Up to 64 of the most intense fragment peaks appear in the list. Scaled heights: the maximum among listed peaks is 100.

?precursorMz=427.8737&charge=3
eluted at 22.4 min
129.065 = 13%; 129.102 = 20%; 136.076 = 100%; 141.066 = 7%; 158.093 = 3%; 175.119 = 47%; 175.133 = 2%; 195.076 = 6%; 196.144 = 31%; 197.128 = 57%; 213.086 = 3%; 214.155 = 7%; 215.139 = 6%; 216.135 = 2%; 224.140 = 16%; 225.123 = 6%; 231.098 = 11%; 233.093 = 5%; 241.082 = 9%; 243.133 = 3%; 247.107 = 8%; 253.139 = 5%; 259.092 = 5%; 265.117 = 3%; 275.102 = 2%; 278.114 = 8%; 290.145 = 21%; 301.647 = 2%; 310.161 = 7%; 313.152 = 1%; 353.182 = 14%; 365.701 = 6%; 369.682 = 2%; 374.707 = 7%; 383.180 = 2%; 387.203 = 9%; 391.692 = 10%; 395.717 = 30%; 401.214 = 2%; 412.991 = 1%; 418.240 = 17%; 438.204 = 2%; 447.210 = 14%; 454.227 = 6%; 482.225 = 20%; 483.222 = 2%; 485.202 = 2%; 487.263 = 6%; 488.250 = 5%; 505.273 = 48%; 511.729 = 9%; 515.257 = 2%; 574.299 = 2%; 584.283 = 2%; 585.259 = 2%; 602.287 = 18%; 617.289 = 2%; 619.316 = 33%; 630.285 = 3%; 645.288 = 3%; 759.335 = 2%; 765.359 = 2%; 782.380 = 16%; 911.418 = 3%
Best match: QLEEYNSKDR
Chance of being right: 99%
Modifications: none; Molecular formula: C53H84N16O21; Error: -0.3 ppm; Intensity explained: 67%; Cleavages seen: 7 of 9; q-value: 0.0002; Protein match: Aspartyl/glutamyl-tRNA(Asn/Gln) amidotransferase subunit B (gatB, P61348); Residues: 245-254; Protein's organism: Treponema denticola; Measured neutral mass: 1280.599 Da; Order taken from the database: Q1-E3
What each peak is:
m/z 136.076: immonium Y
m/z 158.093: y1-NH3
m/z 175.119: y1
m/z 214.155: a2
m/z 215.139: LE-CO internal
m/z 216.135: SK internal
m/z 224.140: b2-H2O
m/z 225.123: b2-NH3
m/z 231.098: EE-CO internal
m/z 241.082: EE-H2O internal
m/z 243.133: LE internal
m/z 253.139: y4^2+
m/z 259.092: EE internal
m/z 278.114: YN internal
m/z 290.145: y2
m/z 301.647: y5-NH3^2+
m/z 310.161: y5^2+
m/z 353.182: b3-H2O
m/z 383.180: y6-NH3^2+
m/z 391.692: y6^2+
m/z 401.214: y3-NH3
m/z 418.240: y3
m/z 447.210: y7-H2O^2+
m/z 482.225: b4-H2O
m/z 487.263: y4-H2O
m/z 488.250: y4-NH3
m/z 505.273: y4
m/z 511.729: y8-H2O^2+
m/z 602.287: y5-NH3
m/z 619.316: y5
m/z 645.288: b5-H2O
m/z 759.335: b6-H2O
m/z 765.359: y6-NH3
m/z 782.380: y6
m/z 911.418: y7

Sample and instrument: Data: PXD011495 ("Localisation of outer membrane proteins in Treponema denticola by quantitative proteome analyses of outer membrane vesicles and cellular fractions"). Sample species: Treponema denticola ATCC 35405. The sample: strain: ATCC 35405. Digest: trypsin. Spectrometer: Q Exactive.